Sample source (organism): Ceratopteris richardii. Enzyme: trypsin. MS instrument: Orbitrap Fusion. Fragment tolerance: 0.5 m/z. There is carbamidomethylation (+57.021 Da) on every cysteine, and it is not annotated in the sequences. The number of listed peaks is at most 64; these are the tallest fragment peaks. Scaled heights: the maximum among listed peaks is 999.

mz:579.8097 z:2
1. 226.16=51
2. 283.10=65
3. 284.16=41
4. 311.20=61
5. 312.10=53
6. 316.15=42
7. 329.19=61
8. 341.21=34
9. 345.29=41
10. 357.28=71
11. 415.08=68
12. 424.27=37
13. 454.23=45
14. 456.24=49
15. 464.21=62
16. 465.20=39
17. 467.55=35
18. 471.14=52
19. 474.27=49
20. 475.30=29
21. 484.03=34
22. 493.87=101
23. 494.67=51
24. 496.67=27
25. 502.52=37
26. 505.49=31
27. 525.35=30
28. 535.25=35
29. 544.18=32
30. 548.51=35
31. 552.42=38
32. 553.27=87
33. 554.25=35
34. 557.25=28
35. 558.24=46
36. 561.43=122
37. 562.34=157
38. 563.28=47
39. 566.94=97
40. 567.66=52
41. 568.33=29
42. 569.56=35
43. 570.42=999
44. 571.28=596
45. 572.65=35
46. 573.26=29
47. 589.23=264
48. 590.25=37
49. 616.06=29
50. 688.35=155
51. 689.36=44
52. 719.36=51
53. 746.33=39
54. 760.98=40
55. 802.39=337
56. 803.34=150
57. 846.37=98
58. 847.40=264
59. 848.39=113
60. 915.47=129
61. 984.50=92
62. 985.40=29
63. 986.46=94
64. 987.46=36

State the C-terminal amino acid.
Arginine (R)

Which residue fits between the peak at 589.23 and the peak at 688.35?
The step is 99.12; valine (V) has residue mass 99.07 and matches it.

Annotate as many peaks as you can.
226.16 -> b3-H2O+; 329.19 -> a4+; 345.29 -> y3+; 357.28 -> b4+; 454.23 -> b5-NH3+; 456.24 -> y4-H2O+; 471.14 -> b5+; 474.27 -> y4+; 493.87 -> y9++; 552.42 -> b6-H2O+; 553.27 -> b6-NH3+; 554.25 -> b6-NH3+ isotope; 570.42 -> b6+; 589.23 -> y5+; 590.25 -> y5+ isotope; 688.35 -> y6+; 689.36 -> y6+ isotope; 802.39 -> y7+; 803.34 -> y7+ isotope; 915.47 -> y8+; 984.50 -> b10+; 985.40 -> b10+ isotope; 986.46 -> y9+; 987.46 -> y9+ isotope

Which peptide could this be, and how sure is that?
ATALNVDEAVR
Probability correct: 0.99

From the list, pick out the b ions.
b4, b5, b6 and b10.

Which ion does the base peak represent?
m/z 570.42 is b6+: the first 6 residues (ATALNV), charge 1+.

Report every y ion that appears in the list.
y3, y4, y5, y6, y7, y8 and y9.

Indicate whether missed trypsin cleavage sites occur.
Missed cleavages: none.